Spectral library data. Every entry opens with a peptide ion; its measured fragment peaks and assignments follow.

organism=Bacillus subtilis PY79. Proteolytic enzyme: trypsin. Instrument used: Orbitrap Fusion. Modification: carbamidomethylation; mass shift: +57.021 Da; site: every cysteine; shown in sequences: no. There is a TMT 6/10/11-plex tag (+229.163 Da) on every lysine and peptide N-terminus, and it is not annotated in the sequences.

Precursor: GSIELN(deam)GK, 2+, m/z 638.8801
110.072: 2
175.119: 1
176.160: 3
188.160: 3
201.224: 2
230.171: 24 [whole tag]
248.182: 2
259.198: 2 [a1]
259.266: 100
275.172: 1
287.193: 4 [b1]
315.261: 1
346.230: 5 [a2]
374.225: 11 [b2]
376.277: 6 [y1]
390.200: 1
433.299: 46 [y2]
445.299: 1
459.315: 7 [a3]
487.310: 8 [b3]
502.320: 2
531.300: 2 [y3-NH3]
548.326: 16 [y3]
551.331: 1
588.358: 7 [a4]
606.856: 2
616.352: 28 [b4]
661.410: 7 [y4]
686.442: 1
701.442: 4 [a5]
729.437: 11 [b5]
747.449: 4
772.473: 1
781.386: 1
790.453: 5 [y5]
826.454: 1 [b6-H2O]
844.464: 28 [b6]
901.487: 2 [b7]
903.537: 2 [y6]
919.496: 3
990.568: 2 [y7]
1047.591: 4
1054.576: 2
1100.617: 3
1101.608: 7
1118.623: 31
1258.746: 3
1276.755: 62 [prec]
Confidence: near certain, 99%

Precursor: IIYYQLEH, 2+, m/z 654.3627
101.071: 4 [Imm-Q]
102.055: 3 [Imm-E]
110.072: 30 [Imm-H]
120.081: 8
136.076: 26 [Imm-Y]
156.077: 39 [y1]
159.134: 1
166.062: 2
175.119: 3
176.160: 5
181.098: 3
188.160: 4
197.129: 2
199.072: 1
217.083: 1
221.104: 5
229.168: 1
230.171: 42 [whole tag]
237.135: 2
248.182: 24
249.099: 10
249.124: 1
257.125: 1
259.267: 100
267.110: 11 [y2-H2O]
277.156: 2 [internal IY]
281.168: 2
283.680: 2
285.120: 4 [y2]
286.104: 1
292.130: 3 [internal YQ]
299.140: 2
306.682: 1
313.245: 1
315.260: 15 [a1]
319.199: 1
338.682: 1
342.272: 1
343.255: 29 [b1]
376.277: 14
386.298: 1
398.205: 1 [y3]
409.210: 2
414.293: 12
428.345: 4 [a2]
433.298: 2
451.231: 1
455.195: 1 [internal YYQ]
456.340: 32 [b2]
475.346: 3
477.325: 2
480.247: 1
489.361: 2
497.330: 1
561.329: 2
591.409: 6 [a3]
601.388: 2 [b3-H2O]
607.330: 2
612.357: 9
618.404: 2
619.404: 53 [b3]
623.882: 2
631.435: 1
676.356: 10
683.397: 2
692.425: 1
706.400: 2
747.394: 2
754.472: 9 [a4]
782.467: 30 [b4]
799.494: 11
882.531: 8 [a5]
910.526: 29 [b5]
995.614: 1 [a6]
1023.609: 3 [b6]
1088.630: 1
1134.633: 1 [b7-H2O]
1149.617: 1
1152.651: 2 [b7]
1247.728: 2
1546.905: 1
1559.784: 2
1804.052: 2
Confidence: near certain, 99%

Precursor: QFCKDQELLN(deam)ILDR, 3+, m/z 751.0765
101.071: 2 [Imm-Q]
102.055: 2 [Imm-E]
110.071: 10
120.081: 8 [Imm-F]
136.076: 9
155.082: 2
159.092: 2
167.082: 1
173.092: 1
175.119: 17 [y1]
176.160: 5
178.235: 2
188.160: 3
195.077: 2
197.129: 1
199.108: 2
201.124: 3
213.087: 3
227.103: 3
228.135: 2
230.171: 30 [whole tag]
243.134: 1
248.181: 15
259.268: 100
260.125: 2
263.192: 4
284.125: 2
288.204: 2
298.141: 2
300.156: 2
313.244: 2
315.177: 2
315.260: 3
317.259: 2
343.255: 2
358.230: 3 [b1]
376.277: 16
384.153: 1
386.261: 1
447.314: 1
463.309: 2
472.300: 2
473.331: 3
475.345: 2
489.362: 2
505.299: 1 [b2]
516.316: 10 [y4]
539.341: 2
570.382: 2
571.368: 3
585.385: 2
607.358: 3
631.342: 2 [y5]
635.362: 2
659.463: 2
660.342: 2
683.865: 2
698.446: 2
701.402: 2
734.431: 1
740.409: 1
743.431: 2
748.422: 2
749.427: 3
814.489: 1
847.493: 2
848.495: 4
850.454: 1
857.515: 2 [y7]
867.483: 2
921.518: 2
947.501: 3 [y13++]
967.540: 1
972.519: 2
979.491: 4
986.556: 2 [y8]
1011.556: 4
1036.546: 2
1062.617: 1
1097.590: 2 [y9-NH3]
1114.613: 4 [y9]
1137.617: 11 [b5]
1173.677: 2
1229.646: 2 [y10]
1236.587: 2
1265.676: 4 [b6]
1377.689: 2 [b7-NH3]
1379.836: 2
1394.718: 10 [b7]
1504.952: 4
1507.806: 5 [b8]
1577.782: 2
1620.882: 2 [b9]
1718.891: 2 [b10-NH3]
1735.917: 17 [b10]
1746.935: 2 [y12]
2076.076: 4
2093.091: 22
2233.219: 2
2250.222: 20
Confidence: near certain, 99%